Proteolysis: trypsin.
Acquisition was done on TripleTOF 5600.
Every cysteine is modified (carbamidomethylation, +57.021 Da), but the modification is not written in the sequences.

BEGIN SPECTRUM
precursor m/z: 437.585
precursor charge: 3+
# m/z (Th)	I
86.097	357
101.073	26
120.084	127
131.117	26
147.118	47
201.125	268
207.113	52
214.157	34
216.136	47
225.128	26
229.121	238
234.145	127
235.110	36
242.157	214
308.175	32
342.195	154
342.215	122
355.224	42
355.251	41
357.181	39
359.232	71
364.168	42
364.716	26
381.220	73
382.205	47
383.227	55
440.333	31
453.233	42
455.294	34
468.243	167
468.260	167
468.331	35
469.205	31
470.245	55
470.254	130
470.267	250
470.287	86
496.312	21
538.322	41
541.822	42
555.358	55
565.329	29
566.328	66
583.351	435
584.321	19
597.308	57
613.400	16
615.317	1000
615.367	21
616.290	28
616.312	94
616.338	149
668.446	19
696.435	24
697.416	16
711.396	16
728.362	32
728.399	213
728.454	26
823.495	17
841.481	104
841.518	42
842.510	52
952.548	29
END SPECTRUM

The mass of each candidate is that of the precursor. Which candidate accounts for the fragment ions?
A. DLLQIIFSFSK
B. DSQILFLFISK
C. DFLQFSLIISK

Choice A, DLLQIIFSFSK.

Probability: 99%
Fragment matches: {"86.097": "imm(L/I)", "101.073": "imm(Q)", "120.084": "imm(F)", "201.125": "a2", "207.113": "internal FS-CO", "216.136": "y2-H2O", "229.121": "b2", "234.145": "y2", "235.110": "internal FS", "381.220": "y3", "453.233": "b4-NH3", "468.243": "y4", "470.267": "b4", "541.822": "y9 2+", "555.358": "a5", "565.329": "b5-H2O", "566.328": "b5-NH3", "583.351": "b5", "597.308": "y5-H2O", "615.317": "y5", "696.435": "b6", "728.399": "y6", "823.495": "y7-H2O", "841.481": "y7"}